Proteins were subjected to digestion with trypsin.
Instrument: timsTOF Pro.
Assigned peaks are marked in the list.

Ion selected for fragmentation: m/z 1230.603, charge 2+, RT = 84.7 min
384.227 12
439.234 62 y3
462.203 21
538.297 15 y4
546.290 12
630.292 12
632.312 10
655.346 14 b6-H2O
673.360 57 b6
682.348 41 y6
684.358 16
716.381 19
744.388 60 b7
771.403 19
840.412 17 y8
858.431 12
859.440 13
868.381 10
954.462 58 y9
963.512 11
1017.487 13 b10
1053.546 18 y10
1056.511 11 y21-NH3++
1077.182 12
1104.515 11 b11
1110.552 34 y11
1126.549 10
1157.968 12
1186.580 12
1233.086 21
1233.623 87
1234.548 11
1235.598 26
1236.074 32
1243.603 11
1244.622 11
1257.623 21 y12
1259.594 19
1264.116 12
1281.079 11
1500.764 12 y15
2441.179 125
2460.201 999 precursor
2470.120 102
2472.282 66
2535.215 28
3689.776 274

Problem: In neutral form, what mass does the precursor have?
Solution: Computed: 2459.191 Da. Method: (m/z − 1.00728) × 2.

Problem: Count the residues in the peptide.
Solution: The peptide has 24 residues.

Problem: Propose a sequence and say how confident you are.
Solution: LSMIEVATDGSVFGVNSAGSVYTR, very strong

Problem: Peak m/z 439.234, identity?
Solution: The signal at m/z 439.234 corresponds to y3, namely the last 3 residues (YTR), charge 1+.

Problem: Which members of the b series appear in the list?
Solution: b6, b7, b10 and b11.

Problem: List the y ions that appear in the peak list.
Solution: y3, y4, y6, y8, y9, y10, y11, y12 and y15.